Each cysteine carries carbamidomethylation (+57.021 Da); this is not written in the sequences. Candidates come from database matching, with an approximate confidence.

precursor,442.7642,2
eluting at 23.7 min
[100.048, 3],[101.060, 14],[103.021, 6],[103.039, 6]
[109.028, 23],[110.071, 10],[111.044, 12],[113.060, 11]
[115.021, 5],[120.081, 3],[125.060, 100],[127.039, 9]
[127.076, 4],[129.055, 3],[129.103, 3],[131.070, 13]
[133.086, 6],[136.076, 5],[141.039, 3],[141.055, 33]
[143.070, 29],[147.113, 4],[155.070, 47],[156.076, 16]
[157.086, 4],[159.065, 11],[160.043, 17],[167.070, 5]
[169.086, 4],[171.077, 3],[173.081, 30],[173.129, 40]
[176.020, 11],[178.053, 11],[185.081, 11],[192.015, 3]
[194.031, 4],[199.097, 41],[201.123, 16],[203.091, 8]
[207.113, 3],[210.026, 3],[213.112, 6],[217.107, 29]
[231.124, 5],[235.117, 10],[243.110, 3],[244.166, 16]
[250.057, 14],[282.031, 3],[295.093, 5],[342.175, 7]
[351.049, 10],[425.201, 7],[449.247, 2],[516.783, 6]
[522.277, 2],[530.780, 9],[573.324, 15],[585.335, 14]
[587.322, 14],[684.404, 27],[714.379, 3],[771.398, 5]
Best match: SLVNQVPK (prob. 45%); another sequence or form (prob. 55%)
Neutral mass: 883.514 Da
Peak annotations: 129.10 y1-H2O | 147.11 y1 | 173.13 a2 | 201.12 b2 | 244.17 y2 | 585.34 y5 | 684.40 y6

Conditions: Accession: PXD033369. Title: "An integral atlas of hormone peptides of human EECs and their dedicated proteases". The sample comes from Homo sapiens. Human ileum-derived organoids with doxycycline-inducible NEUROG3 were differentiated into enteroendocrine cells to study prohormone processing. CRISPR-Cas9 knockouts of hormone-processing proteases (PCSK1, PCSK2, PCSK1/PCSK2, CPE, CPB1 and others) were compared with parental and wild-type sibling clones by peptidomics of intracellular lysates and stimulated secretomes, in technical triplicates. Lysates: urea lysis, methanol/chloroform peptide extraction; supernatants acidified. Reduction/alkylation, Oasis HLB SPE. Nano-LC C18 (Poroshell 50 cm), 95 min gradient, Orbitrap Exploris 480 DDA, stepped HCD. Sample conditions: genotype: CPE knockout. Digestion protease: trypsin. Acquired on Orbitrap Exploris 480.